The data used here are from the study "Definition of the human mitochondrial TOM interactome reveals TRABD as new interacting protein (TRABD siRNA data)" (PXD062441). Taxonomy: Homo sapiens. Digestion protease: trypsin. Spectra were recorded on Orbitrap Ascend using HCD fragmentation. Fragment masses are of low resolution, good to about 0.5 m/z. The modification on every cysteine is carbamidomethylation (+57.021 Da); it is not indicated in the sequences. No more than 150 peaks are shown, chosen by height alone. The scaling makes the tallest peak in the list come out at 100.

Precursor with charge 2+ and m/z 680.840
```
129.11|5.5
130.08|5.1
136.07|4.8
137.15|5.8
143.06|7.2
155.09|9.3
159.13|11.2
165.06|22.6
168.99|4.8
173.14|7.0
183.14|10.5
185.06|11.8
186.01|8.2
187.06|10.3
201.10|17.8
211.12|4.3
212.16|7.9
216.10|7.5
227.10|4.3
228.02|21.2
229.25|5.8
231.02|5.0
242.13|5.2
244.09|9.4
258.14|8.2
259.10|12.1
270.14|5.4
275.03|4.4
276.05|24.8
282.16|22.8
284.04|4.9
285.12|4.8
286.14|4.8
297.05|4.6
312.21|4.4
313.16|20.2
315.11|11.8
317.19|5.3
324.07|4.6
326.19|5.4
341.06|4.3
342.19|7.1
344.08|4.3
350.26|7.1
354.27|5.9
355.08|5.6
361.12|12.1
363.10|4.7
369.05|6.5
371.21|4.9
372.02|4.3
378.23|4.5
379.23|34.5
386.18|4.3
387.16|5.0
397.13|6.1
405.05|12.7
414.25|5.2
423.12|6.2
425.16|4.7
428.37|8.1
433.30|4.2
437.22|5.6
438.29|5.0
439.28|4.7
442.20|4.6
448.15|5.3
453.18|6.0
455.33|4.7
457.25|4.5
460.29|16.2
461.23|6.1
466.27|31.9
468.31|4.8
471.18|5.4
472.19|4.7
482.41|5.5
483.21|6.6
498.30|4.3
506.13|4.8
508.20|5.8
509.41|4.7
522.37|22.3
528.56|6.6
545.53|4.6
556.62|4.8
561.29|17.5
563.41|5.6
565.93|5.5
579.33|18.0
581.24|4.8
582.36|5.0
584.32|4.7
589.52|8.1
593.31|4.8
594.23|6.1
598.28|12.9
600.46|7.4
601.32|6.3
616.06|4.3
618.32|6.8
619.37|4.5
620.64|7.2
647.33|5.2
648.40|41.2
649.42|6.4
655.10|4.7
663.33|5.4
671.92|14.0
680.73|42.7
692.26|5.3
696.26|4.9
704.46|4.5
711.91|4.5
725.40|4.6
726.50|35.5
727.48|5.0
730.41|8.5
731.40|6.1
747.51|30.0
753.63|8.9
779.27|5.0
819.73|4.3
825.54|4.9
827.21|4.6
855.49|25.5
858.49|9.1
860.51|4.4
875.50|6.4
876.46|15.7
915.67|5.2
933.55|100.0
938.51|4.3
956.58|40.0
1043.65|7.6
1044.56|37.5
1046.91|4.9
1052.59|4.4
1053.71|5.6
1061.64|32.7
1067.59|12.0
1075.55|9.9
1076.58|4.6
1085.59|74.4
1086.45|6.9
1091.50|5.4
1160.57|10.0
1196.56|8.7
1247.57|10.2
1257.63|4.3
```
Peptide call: FQETEFLSPPR[Label:13C(6)15N(4)]
Probability: 0.99
PTMs: a heavy SILAC label on R11
Molecular formula: C56[13C]6H91N11[15N]4O19
Cleavages seen: 9 of 10
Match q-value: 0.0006
Protein's organism: Homo sapiens
Order not shown by the fragments: F1-Q2
Fragment annotation:
185.06	y1
258.14	b2-H2O
259.10	b2-NH3
276.05	b2
282.16	y2
379.23	y3
387.16	b3-H2O
405.05	b3
428.37	y7++
466.27	y4
506.13	b4
561.29	y5-H2O
579.33	y5
598.28	y10-H2O++
618.32	b5-NH3
671.92	parent-H2O++
726.50	y6
727.48	y6 13C
855.49	y7
938.51	y8-H2O
956.58	y8
1067.59	y9-H2O
1085.59	y9
1086.45	y9 13C
1196.56	y10-NH3